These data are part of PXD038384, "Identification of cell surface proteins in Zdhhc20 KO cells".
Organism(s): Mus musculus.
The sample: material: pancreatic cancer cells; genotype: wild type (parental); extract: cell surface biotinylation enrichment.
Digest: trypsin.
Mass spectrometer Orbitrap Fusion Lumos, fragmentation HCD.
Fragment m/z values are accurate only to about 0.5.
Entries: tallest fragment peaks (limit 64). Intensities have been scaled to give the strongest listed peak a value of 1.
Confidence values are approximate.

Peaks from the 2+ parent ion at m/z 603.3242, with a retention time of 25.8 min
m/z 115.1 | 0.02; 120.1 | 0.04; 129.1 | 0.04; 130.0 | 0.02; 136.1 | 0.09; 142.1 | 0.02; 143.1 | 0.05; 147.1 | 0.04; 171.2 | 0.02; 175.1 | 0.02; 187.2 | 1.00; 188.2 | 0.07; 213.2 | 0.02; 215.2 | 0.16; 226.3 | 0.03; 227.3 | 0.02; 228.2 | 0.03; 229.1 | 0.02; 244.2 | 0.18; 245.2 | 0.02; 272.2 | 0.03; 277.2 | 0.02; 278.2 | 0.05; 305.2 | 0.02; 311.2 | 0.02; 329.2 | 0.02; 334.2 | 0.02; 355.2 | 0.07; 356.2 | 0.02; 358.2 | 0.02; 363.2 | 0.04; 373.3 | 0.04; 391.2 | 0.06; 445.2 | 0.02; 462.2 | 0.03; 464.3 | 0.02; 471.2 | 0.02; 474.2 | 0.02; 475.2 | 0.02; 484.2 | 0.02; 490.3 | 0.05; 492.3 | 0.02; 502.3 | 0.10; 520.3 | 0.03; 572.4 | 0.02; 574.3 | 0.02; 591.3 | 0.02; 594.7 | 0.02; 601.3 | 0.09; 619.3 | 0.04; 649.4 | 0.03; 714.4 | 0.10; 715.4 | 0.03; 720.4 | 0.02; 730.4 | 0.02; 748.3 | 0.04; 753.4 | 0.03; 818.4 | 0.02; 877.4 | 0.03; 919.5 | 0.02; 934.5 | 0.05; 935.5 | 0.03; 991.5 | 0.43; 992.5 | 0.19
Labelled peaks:
* 147.1 = y1 +K
* 373.3 = y3 +EP
* 502.3 = y4 +E
* 601.3 = y5 +V
* 714.4 = y6 +L
* 877.4 = y7 +Y
* 991.5 = y9 +GG
* 215.2 = b2 +TL
* 272.2 = b3 +G
* 492.3 = b5 +GY
* 129.1 = y1-H2O
* 226.3 = y2-H2O
* 355.2 = y3-H2O
* 484.2 = y4-H2O
* 311.2 = b4-H2O
* 474.2 = b5-H2O
* 187.2 = a2
* 244.2 = y2 or a3
* 136.1 = imm Y
* 715.4 = y6 iso1
* 992.5 = y9 iso1
Candidate: TLGGYLVEEPK - near certain
Chemical formula: C55H88N12O18 | Theoretical neutral mass: 1204.6340 Da | Explained intensity: 70% | Organism: Mus musculus | Neutral mass: 1204.634 Da | Residues whose order the peaks leave open: T1-L2, E9-P10